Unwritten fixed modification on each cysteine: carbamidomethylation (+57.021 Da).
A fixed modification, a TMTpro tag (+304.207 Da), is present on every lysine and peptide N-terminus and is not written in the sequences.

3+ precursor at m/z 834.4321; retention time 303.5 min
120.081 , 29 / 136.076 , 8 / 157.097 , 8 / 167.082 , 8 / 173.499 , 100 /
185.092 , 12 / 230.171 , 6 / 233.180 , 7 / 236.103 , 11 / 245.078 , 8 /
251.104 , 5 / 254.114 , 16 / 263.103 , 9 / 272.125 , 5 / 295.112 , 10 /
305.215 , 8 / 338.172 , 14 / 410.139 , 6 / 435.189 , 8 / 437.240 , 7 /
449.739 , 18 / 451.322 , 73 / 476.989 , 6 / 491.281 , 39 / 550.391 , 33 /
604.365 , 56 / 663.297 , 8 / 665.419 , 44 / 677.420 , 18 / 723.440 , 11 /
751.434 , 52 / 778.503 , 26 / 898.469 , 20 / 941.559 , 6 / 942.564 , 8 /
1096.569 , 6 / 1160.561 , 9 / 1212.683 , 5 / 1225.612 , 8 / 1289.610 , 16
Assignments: 451.32 [y(1)+]; 550.39 [y(2)+]; 665.42 [y(3)+]; 778.50 [y(4)+]; 941.56 [y(5)+]; 1212.68 [y(8)+]; 491.28 [b(2)+]; 604.37 [b(3)+]; 751.43 [b(4)+]; 898.47 [b(5)+]; 1160.56 [b(7)+]; 1289.61 [b(8)+]; 1096.57 [b(7)-CH4SO+]; 1225.61 [b(8)-CH4SO+]; 723.44 [a(4)+]; 157.10 [int PS-CO]; 167.08 [int PS-H2O]; 185.09 [int PS]; 245.08 [int DE]; 251.10 [int SY]; 254.11 [int PSS-H2O]; 263.10 [int FD]; 272.13 [int PSS]; 295.11 [int FM[Oxidation]]; 410.14 [int M[Oxidation]FD]; 435.19 [int PSSY]; 663.30 [int PSSYLD]; 120.08 [Imm-F]; 136.08 [Imm-Y]; 305.22 [whole tag]
Top candidate: ADIFM[Oxidation]FDEPSSYLDVK, confident
Modifications: oxidation on M5 | Molecular formula: C102[13C]14H175N19[15N]4O35S | Monoisotopic mass: 2500.2693 Da | Intensity explained: 74% | Bond coverage: 11 of 15 | Protein: ATP-binding cassette sub-family E member 1 (Abce1, P61222) | Position in protein: 235-250 | Protein's organism: Mus musculus | Residues whose order the peaks leave open: A1-D2, F6-D7, P9-S11

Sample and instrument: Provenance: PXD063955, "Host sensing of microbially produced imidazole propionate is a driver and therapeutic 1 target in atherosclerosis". Sampled organism(s): Mus musculus. Digestion protease: trypsin. MS/MS on Orbitrap Fusion, fragmentation by HCD.